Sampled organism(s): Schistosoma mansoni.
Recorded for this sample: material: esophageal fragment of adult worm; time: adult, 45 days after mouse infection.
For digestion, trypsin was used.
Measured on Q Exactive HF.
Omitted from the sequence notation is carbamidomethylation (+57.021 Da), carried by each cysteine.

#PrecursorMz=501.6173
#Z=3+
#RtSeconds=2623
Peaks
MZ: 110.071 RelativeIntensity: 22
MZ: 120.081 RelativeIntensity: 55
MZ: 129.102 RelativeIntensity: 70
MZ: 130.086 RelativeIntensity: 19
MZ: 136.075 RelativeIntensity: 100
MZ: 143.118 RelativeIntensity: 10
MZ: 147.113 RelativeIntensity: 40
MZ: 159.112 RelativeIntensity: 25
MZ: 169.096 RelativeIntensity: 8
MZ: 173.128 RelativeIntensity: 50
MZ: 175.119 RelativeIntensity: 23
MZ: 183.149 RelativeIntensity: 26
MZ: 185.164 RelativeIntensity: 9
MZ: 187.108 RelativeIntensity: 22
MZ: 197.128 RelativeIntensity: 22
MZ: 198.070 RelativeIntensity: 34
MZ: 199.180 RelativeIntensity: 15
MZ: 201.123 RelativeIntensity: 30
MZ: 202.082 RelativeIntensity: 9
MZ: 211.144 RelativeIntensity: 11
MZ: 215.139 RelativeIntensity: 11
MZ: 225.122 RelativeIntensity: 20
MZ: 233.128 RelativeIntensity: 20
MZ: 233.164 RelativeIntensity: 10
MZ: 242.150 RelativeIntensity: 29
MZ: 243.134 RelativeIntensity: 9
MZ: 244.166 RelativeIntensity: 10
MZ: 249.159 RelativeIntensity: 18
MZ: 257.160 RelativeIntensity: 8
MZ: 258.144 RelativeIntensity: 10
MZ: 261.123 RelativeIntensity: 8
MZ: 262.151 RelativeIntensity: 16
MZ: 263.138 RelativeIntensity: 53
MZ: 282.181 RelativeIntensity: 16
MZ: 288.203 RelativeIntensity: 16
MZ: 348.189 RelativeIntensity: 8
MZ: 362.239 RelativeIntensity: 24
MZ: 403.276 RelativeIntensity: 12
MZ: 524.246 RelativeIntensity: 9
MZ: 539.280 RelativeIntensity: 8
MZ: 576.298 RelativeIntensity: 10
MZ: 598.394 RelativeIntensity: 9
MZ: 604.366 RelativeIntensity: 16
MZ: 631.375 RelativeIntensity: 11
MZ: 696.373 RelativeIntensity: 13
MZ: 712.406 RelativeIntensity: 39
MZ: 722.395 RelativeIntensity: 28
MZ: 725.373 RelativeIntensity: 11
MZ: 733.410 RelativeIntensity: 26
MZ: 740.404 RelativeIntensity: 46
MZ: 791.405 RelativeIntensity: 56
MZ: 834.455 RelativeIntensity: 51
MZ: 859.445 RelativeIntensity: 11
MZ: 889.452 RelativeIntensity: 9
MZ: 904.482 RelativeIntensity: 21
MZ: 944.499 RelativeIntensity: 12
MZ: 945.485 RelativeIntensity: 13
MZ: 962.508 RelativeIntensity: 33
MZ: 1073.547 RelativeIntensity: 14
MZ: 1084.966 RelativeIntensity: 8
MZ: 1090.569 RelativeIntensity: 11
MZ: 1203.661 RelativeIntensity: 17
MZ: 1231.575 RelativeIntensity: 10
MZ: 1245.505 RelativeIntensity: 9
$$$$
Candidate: VSILQQTEELSKK (prob. 99%)
Formula: C65H115N17O23 | Precursor error: -3.4 ppm | Explained intensity: 30% | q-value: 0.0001 | Species: Schistosoma mansoni
Assigned peaks:
147.113,y1
362.239,y3
604.366,y5
733.410,y6
834.455,y7
962.508,y8
1090.569,y9
1203.661,y10
187.108,b2
129.102,y1-H2O
130.086,y1-NH3
944.499,y8-H2O
945.485,y8-NH3
1073.547,y9-NH3
169.096,b2-H2O
282.181,b3-H2O
159.112,a2